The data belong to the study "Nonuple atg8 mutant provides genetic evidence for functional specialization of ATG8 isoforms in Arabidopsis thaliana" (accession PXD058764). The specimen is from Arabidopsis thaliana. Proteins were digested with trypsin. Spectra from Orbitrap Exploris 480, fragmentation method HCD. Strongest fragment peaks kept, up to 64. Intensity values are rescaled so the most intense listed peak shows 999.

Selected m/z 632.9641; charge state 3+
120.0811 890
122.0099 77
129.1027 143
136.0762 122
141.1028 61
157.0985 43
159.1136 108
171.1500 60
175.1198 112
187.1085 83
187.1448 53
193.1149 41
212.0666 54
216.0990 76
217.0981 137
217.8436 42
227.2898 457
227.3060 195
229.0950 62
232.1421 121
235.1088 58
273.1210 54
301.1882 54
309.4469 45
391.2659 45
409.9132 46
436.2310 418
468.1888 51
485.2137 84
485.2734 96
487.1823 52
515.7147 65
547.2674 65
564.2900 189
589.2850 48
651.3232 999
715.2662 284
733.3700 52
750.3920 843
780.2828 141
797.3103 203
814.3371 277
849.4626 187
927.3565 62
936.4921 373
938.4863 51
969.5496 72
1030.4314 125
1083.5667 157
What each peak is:
m/z 175.1198: y1 +R
m/z 232.1421: y2 +G
m/z 436.2310: y4 +GF
m/z 564.2900: y5 +Q
m/z 651.3232: y6 +S
m/z 750.3920: y7 +V
m/z 849.4626: y8 +V
m/z 936.4921: y9 +S
m/z 1083.5667: y10 +F
m/z 229.0950: b2 +NN
m/z 485.2137: b4 +QQ
m/z 715.2662: b6 +DD
m/z 814.3371: b7 +V
m/z 547.2674: y5-NH3
m/z 733.3700: y7-NH3
m/z 212.0666: b2-NH3
m/z 468.1888: b4-NH3
m/z 797.3103: b7-NH3
m/z 1030.4314: b9-H2O
m/z 159.1136: internal-SV-CO
m/z 187.1085: internal-SV
m/z 216.0990: internal-SQ
m/z 217.0981: internal-FS-H2O
m/z 235.1088: internal-FS
m/z 273.1210: internal-SQG
m/z 487.1823: internal-QQDD
m/z 120.0811: imm(F)
ID: NNQQDDVFSVVSQGFGR
Conf.: 0.99
Formula: C80H121N25O29
Calculated mass: 1895.8762 Da
Intensity explained: 75%
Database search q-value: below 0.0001
Precursor neutral mass: 1895.870 Da
Order taken from the database: G14-F15